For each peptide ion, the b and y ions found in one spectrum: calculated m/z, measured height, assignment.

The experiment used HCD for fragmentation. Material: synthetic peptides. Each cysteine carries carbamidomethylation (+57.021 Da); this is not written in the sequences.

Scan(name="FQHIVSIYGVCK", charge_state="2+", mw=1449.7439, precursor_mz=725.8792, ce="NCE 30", peaks=[(1175.62,0.41,"y10"),(1144.61,0.04,"b10"),(1045.55,0.09,"b9"),(1038.57,0.50,"y9"),(925.48,1.00,"y8"),(826.41,0.47,"y7"),(739.38,0.11,"y6"),(712.38,0.04,"b6"),(652.34,0.04,"y11^2+"),(626.30,0.31,"y5"),(625.35,0.11,"b5"),(588.32,0.97,"y10^2+"),(526.28,0.26,"b4"),(463.23,0.27,"y4"),(413.19,0.93,"b3"),(406.21,0.09,"y3"),(307.14,0.68,"y2"),(276.13,0.12,"b2"),(147.11,0.10,"y1")])

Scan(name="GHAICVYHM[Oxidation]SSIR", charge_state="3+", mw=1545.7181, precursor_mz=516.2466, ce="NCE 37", peaks=[(1168.52,0.03,"y9"),(1008.49,0.04,"y8"),(909.42,0.11,"y7"),(801.37,0.06,"b7"),(746.36,0.31,"y6"),(676.83,0.03,"y11^2+"),(638.31,0.13,"b6"),(609.30,0.21,"y5"),(584.77,0.13,"y9^2+"),(539.24,0.18,"b5"),(462.27,0.34,"y4"),(455.22,0.03,"y7^2+"),(379.21,0.08,"b4"),(375.24,0.08,"y3"),(373.68,0.11,"y6^2+"),(288.20,0.04,"y2"),(266.12,0.45,"b3"),(195.09,1.00,"b2"),(175.12,0.31,"y1")])

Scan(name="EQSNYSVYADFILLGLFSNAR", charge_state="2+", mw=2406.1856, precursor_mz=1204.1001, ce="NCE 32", peaks=[(1949.02,0.06,"y17"),(1785.95,0.32,"y16"),(1698.92,0.32,"y15"),(1599.85,0.91,"y14"),(1436.79,0.71,"y13"),(1365.75,0.51,"y12"),(1250.73,0.65,"y11"),(1103.66,0.37,"y10"),(990.57,0.75,"y9"),(877.49,0.58,"y8"),(764.40,1.00,"y7"),(707.38,0.15,"y6"),(622.25,0.10,"b5"),(594.30,0.31,"y5"),(447.23,0.27,"y4"),(360.20,0.08,"y3"),(258.11,0.18,"b2"),(246.16,0.08,"y2"),(175.12,0.45,"y1")])

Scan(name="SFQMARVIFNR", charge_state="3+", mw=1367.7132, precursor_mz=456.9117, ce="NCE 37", peaks=[(648.38,0.25,"y5"),(641.35,0.10,"y10^2+"),(567.81,1.00,"y9^2+"),(549.31,0.26,"y4"),(503.78,0.50,"y8^2+"),(438.26,0.17,"y7^2+"),(436.23,0.28,"y3"),(402.75,0.04,"y6^2+"),(289.16,0.06,"y2"),(235.11,0.09,"b2"),(175.12,0.36,"y1")])

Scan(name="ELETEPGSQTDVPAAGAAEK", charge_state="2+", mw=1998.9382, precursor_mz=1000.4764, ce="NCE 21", peaks=[(1853.84,0.01,"b19"),(1653.76,0.02,"b17"),(1628.78,0.02,"y17"),(1527.73,0.04,"y16"),(1525.70,0.03,"b15"),(1454.66,0.01,"b14"),(1398.69,1.00,"y15"),(1301.63,0.04,"y14"),(1286.57,0.18,"b12"),(1244.61,0.03,"y13"),(1187.51,0.02,"b11"),(1157.58,0.06,"y12"),(1072.48,0.02,"b10"),(1029.52,0.11,"y11"),(971.43,0.05,"b9"),(935.96,0.01,"y19^2+"),(928.47,0.05,"y10"),(879.41,0.08,"y18^2+"),(843.37,0.03,"b8"),(814.89,0.12,"y17^2+"),(813.45,0.06,"y9"),(764.37,0.09,"y16^2+"),(756.34,0.02,"b7"),(714.38,0.45,"y8"),(699.85,0.90,"y15^2+"),(699.32,0.01,"b6"),(617.33,0.01,"y7"),(602.27,0.30,"b5"),(546.29,0.04,"y6"),(475.25,0.06,"y5"),(473.22,0.05,"b4"),(418.23,0.02,"y4"),(372.18,0.06,"b3"),(347.19,0.04,"y3"),(276.16,0.02,"y2"),(243.13,0.02,"b2"),(147.11,0.01,"y1")])